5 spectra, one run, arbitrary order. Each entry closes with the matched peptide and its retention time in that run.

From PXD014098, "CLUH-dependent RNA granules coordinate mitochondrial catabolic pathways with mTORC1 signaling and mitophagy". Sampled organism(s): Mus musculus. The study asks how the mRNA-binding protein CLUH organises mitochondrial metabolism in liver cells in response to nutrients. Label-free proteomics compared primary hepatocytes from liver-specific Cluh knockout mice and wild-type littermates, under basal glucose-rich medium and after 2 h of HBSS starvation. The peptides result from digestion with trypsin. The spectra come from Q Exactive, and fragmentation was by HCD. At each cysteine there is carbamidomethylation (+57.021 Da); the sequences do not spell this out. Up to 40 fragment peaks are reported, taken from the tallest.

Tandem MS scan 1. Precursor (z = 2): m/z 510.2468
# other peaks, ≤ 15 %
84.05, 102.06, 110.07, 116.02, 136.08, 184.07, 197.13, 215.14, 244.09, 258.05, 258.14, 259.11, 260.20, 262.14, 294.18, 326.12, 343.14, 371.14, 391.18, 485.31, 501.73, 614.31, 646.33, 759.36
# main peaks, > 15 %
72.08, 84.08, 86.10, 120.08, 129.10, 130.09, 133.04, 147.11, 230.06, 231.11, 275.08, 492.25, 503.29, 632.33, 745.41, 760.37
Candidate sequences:
1. CNLEDQIK (confidence 0.99)
Labelled peaks: Imm-E-H2O = 84.05, Imm-K-NH3 = 84.08, Imm-L/I = 86.10, Imm-E = 102.06, y1-H2O = 129.10, y1-NH3 = 130.09, a1 = 133.04, y1 = 147.11, internal DQ = 244.09, b2-NH3 = 258.05, y2 = 260.20, b2 = 275.08, b3-NH3 = 371.14, parent-NH3 2+ = 501.73, y4 = 503.29, y5-H2O = 614.31, y5 = 632.33, y6 = 745.41
tR = 52.4 min

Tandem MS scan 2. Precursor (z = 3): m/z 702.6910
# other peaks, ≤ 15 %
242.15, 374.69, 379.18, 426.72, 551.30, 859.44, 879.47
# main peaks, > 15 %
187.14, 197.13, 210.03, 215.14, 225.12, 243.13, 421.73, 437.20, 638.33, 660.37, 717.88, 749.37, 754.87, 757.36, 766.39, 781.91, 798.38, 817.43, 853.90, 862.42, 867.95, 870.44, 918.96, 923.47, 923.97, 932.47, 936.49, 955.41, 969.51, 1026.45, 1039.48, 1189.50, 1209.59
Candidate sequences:
1. ELETAQDRNLGIQSQFTR (confidence 0.99)
Labelled peaks: a2 = 215.14, b2-H2O = 225.12, internal IQ = 242.15, b2 = 243.13, y6-H2O 2+ = 374.69, y4 = 551.30, y5 = 638.33, y11 2+ = 660.37, y12 2+ = 717.88, y6 = 766.39, y13 2+ = 781.91, y14 2+ = 817.43, y15-NH3 2+ = 859.44, y15 2+ = 867.95, y7 = 879.47, y16-H2O 2+ = 923.47, y16-NH3 2+ = 923.97, y16 2+ = 932.47, y8 = 936.49, b9-H2O = 1039.48, b11-H2O = 1209.59
tR = 95.6 min

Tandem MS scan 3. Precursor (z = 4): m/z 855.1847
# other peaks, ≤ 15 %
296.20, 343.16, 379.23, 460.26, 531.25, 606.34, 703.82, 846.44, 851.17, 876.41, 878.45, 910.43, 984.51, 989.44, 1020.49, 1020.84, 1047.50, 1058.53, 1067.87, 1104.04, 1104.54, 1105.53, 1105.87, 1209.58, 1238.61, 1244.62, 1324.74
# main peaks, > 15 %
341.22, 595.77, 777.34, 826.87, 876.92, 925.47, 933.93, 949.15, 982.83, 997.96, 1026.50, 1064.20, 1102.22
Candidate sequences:
1. LNIMTAGSRGPLLVQDVVFTDEMAHFDRER (confidence 0.99)
Labelled peaks: b3 = 341.22, internal VQD = 343.16, y3 = 460.26, y8 2+ = 531.25, y9 2+ = 595.77, b12 2+ = 606.34, y11 2+ = 703.82, y12 2+ = 777.34, y13 2+ = 826.87, y14 2+ = 876.41, y14 2+ isotope = 876.92, y24 3+ = 925.47, y15 2+ = 933.93, y25 3+ = 949.15, y26 3+ = 982.83, y16-NH3 2+ = 989.44, y16 2+ = 997.96, y27 3+ = 1026.50, y17 2+ = 1047.50, y28 3+ = 1064.20, y29 3+ = 1102.22, y18 2+ = 1104.04, y18 2+ isotope = 1104.54, b23 2+ = 1244.62, b13 = 1324.74
tR = 189.9 min

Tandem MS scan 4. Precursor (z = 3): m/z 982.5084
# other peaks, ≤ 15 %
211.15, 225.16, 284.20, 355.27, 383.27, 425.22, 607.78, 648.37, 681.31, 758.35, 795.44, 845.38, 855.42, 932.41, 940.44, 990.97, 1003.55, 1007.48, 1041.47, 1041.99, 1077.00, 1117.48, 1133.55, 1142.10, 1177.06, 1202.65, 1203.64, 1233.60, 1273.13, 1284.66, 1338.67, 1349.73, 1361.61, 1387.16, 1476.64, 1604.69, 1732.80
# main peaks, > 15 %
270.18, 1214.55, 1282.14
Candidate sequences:
1. AVVLPISLATTFKQDFPGQSSGFEYSR (confidence 0.99)
Labelled peaks: internal LP = 211.15, b3 = 270.18, a4 = 355.27, b4 = 383.27, y3 = 425.22, y11 2+ = 607.78, y12 2+ = 681.31, y6 = 758.35, y7 = 845.38, y8 = 932.41, y16 2+ = 940.44, y17 2+ = 990.97, y18 2+ = 1041.47, y19 2+ = 1077.00, y10 = 1117.48, y20 2+ = 1133.55, y21 2+ = 1177.06, y11 = 1214.55, y22 2+ = 1233.60, y23-H2O 2+ = 1273.13, y23 2+ = 1282.14, y24 2+ = 1338.67, y12 = 1361.61, y13 = 1476.64, y14 = 1604.69, y15 = 1732.80
tR = 208.3 min

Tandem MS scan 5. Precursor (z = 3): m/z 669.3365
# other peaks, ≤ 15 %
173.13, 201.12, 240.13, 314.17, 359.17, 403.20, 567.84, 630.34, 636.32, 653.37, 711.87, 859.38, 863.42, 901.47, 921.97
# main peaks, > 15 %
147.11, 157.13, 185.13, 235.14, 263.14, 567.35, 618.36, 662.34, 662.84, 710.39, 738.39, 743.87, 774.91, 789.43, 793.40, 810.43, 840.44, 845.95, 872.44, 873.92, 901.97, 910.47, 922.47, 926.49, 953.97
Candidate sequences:
1. VYGTVYHM(ox)IHGNPFNLK (confidence 0.99)
Labelled peaks: y1 = 147.11, a2 = 235.14, b2 = 263.14, internal NPF = 359.17, b4-H2O = 403.20, y5 = 618.36, y11-CH4SO 2+ = 630.34, y16 3+ = 636.32, y11 2+ = 662.34, y11 2+ isotope = 662.84, y12-CH4SO 2+ = 711.87, y12 2+ = 743.87, y7 = 789.43, y13 2+ = 793.40, y15-CH4SO 2+ = 840.44, y15 2+ = 872.44, y16-CH4SO 2+ = 921.97, y16-CH4SO 2+ isotope = 922.47, y8 = 926.49, y16 2+ = 953.97
tR = 107.9 min